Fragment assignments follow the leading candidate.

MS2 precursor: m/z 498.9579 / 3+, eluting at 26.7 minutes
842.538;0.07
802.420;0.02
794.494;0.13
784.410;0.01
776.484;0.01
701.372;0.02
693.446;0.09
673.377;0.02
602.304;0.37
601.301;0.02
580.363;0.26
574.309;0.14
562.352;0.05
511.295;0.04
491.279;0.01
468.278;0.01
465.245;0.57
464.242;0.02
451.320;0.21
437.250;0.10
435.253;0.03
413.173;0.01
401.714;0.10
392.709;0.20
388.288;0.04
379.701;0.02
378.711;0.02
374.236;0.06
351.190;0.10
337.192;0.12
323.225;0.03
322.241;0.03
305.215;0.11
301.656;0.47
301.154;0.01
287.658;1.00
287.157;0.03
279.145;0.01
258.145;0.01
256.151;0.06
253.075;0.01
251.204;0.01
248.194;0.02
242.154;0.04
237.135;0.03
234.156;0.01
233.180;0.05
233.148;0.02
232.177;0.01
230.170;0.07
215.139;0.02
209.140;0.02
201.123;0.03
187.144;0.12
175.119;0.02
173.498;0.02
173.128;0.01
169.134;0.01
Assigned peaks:
451.320 y1
580.363 y2
693.446 y3
794.494 y4
465.245 b1
602.304 b2
301.656 b2++
701.372 b3
351.190 b3++
802.420 b4
401.714 b4++
562.352 y2-H2O
776.484 y4-H2O
784.410 b4-H2O
392.709 b4-H2O++
437.250 a1
574.309 a2
673.377 a3
173.128 internal VT-CO
187.144 internal TI-CO
201.123 internal VT
209.140 internal HV-CO
215.139 internal TI
237.135 internal HV
305.215 tag ion
Possible sequences:
1. (+304.21)-C(+57.02)HVTIEK(+304.21) (99%)
Modifications: a TMTpro tag on the N-terminus, carbamidomethylation on C1 and a TMTpro tag on K7
Calculated monoisotopic mass: 1493.8521 Da
Precursor error: -0.2 ppm
Matched intensity: 63%
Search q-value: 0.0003
From protein: RBR-type E3 ubiquitin transferase (Arih1, A0A8I5ZSJ6)
Residues: 345-351
Neutral mass: 1493.852 Da

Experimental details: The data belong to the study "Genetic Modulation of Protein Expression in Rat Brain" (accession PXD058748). Organism: Rattus norvegicus. The sample: material: whole brain. Protease for the digest: trypsin. The fragmentation method was HCD, and the measurements were made on Orbitrap Fusion.